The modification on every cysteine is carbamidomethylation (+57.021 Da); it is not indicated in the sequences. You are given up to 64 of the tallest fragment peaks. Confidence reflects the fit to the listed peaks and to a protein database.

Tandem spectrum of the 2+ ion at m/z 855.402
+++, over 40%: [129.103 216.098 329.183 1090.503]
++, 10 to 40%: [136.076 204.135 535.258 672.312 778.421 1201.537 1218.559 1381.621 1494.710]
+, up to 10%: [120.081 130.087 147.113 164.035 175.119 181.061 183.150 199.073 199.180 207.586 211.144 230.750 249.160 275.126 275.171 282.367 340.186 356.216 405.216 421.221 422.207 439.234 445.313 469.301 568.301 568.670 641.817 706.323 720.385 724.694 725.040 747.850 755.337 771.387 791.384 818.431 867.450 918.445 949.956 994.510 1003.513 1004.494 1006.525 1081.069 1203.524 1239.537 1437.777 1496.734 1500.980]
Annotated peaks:
Imm-F 120.08
y1-H2O 129.10
y1-NH3 130.09
Imm-Y 136.08
y1 147.11
b2-NH3 199.07
y2 204.14
b2 216.10
b3 329.18
internal QLY 405.22
y5 535.26
y6 672.31
y13^2 747.85
y7 771.39
y8 918.45
y10 1090.50
y11-NH3 1201.54
y11 1218.56
y12 1381.62
y13 1494.71
Best candidate: SQLYQGDFVHAMEGK 0.99
PTMs: none | Theoretical neutral mass: 1708.7879 Da | Intensity explained: 64% | Bond coverage: 10 of 14 | Source protein: Lysine-specific demethylase 2B (KDM2B, Q8NHM5) | Location: 76-90 | Organism: Homo sapiens | Precursor neutral mass: 1708.789 Da | Order not fixed by the main ion series: S1-Q2, G6-D7, A11-E13

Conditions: Source species: Homo sapiens. The sample: treatment: SP1 motif DNA; method: label-free; reduction/alkylation: TCEP and MMTS. Protease used: trypsin. The fragmentation method was HCD.